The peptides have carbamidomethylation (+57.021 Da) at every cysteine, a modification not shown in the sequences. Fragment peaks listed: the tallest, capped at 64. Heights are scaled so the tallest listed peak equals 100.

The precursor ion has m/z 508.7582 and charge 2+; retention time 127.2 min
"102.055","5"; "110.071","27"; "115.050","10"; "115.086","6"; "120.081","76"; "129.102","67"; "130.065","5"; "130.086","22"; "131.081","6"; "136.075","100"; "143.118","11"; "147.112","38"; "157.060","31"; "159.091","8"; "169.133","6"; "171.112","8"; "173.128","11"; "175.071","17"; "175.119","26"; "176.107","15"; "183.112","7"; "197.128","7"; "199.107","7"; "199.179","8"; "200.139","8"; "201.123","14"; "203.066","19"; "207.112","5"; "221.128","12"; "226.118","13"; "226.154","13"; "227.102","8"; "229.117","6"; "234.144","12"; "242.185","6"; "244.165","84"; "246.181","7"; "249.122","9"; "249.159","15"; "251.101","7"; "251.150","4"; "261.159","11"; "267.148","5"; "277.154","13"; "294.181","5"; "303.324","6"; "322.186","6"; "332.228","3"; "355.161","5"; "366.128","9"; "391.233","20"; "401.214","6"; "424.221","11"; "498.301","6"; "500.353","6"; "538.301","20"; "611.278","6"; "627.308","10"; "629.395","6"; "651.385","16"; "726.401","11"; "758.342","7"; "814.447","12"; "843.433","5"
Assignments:
- 120.081: imm. F
- 129.102: y(1)-18
- 130.086: y(1)-17
- 136.075: imm. Y
- 147.112: y(1)
- 175.071: a(2)
- 203.066: b(2)
- 226.154: y(2)-18
- 244.165: y(2)
- 249.159: int YL-28
- 261.159: int LF
- 277.154: int YL
- 366.128: b(3)
- 391.233: y(3)
- 424.221: int YLF
- 538.301: y(4)
- 651.385: y(5)
- 814.447: y(6)
Top candidate: SDYLFFPK, 0.99
Modifications: none; Elemental formula: C51H69N9O13; Intensity explained: 58%; Measured neutral mass: 1015.502 Da

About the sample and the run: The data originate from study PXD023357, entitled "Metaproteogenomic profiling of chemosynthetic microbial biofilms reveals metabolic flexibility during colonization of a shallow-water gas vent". Metaproteogenomic study of filamentous chemosynthetic microbial biofilms at a shallow-water CO2/H2S gas vent, comparing a young biofilm (grown 4 days on glass slides) with an established filament community on rocks. One sample of each stage was analysed by label-free metaproteomics, with metagenomes used for protein identification. Experimental condition: organism: microbial mat metagenome (Epsilon- and Gammaproteobacteria); material: filamentous microbial biofilm; setting: shallow-water marine gas vent, about 3 m depth; extract: total protein, Laemmli buffer and urea, in-gel trypsin digest; method: label-free nanoLC-MS/MS, C18, Q Exactive HF, data-dependent acquisition. Digestion enzyme: trypsin.